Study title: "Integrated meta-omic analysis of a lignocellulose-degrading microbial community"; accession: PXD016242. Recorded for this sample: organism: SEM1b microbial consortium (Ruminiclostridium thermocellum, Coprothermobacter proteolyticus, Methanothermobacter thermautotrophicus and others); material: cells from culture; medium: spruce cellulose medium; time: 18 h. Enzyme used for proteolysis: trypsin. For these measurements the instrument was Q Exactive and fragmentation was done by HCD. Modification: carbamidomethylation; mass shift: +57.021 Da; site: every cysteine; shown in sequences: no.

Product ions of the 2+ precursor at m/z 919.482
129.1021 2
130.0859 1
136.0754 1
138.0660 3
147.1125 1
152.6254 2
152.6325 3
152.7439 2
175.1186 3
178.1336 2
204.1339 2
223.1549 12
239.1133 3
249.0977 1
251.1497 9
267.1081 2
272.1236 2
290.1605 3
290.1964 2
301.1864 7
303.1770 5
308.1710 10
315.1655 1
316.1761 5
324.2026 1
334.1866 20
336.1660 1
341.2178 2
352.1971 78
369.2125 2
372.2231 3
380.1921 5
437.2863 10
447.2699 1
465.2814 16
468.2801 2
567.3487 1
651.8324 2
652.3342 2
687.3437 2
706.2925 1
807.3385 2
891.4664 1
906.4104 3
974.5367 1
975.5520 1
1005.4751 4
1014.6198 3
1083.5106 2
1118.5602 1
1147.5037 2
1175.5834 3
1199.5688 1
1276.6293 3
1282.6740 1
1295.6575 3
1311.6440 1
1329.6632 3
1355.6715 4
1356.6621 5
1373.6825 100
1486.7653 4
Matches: {"LTHIPTGIVVTCQNER": "99%"}
PTMs: only the fixed ones | Elemental formula: C78H132N24O25S | Monoisotopic mass: 1836.9516 Da | Explained intensity: 76% | Backbone bonds with an ion: 10 of 15 | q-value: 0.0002 | Neutral mass: 1836.949 Da | Order not shown by the fragments: L1-H3, C12-E15
What each peak is:
* 1373.6825 = y12+
* 352.1971 = b3+
* 334.1866 = b3-H2O+
* 465.2814 = b4+
* 223.1549 = int. HI-CO
* 437.2863 = a4+
* 251.1497 = int. HI
* 1356.6621 = y12-NH3+
* 1486.7653 = y13+
* 1005.4751 = y8+
* 1355.6715 = y12-H2O+
* 175.1186 = y1+
* 906.4104 = y7+
* 1175.5834 = y10+
* 239.1133 = int. TH
* 1276.6293 = y11+
* 807.3385 = y6+
* 369.2125 = int. IPTG
* 687.3437 = y12++
* 468.2801 = int. PTGIV
* 706.2925 = y5+
* 1118.5602 = y9+
* 447.2699 = b4-H2O+
* 567.3487 = int. PTGIVV
* 324.2026 = a3+